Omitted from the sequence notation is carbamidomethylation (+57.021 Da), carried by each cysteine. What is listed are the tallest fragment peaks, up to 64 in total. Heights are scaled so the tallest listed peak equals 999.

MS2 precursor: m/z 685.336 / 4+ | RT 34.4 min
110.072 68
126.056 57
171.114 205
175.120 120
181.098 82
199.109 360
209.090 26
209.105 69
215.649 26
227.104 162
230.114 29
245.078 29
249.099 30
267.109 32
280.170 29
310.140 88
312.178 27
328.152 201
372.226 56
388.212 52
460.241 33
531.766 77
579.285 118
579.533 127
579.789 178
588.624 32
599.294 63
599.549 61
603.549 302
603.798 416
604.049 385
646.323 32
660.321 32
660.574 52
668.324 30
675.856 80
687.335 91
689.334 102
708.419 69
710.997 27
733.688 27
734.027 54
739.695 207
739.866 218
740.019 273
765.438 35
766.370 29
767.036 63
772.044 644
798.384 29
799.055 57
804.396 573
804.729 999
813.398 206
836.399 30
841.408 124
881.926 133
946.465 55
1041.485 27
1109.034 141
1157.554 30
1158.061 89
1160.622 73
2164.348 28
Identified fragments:
y1 +R 175.120
y3++ +VR 215.649
y4++ +E 280.170
y6++ +SE 388.212
y9++ +ASE 531.766
y12++ +SVE 689.334
y13++ +T 739.866
y14++ +F 813.398
y15++ +H 881.926
y19++ 1109.034
y19+++ 739.695
y20++ +P 1157.554
y20+++ 772.044
y21+++ +P 804.396
y21++++ 603.549
b2 +TP 199.109
b3 +E 328.152
b2-H2O 181.098
b3-H2O 310.140
a2 171.114
int PE 227.104
int TQ 230.114
H immonium 110.072
y21++++ 13C 603.798
y21++++ 13C2 604.049
y21+++ 13C 804.729
Proposed peptide: TPEPPPTQQHFTSVEASESEEVRR (99%)
Mods: none
Explained intensity: 71%
Observed mass: 2737.315 Da
Order not shown by the fragments: T1-P2, P6-Q9, S13-E15, A16-E18, S19-E20, V22-R23

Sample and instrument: Sample species: Homo sapiens. Fragmentation technique: HCD.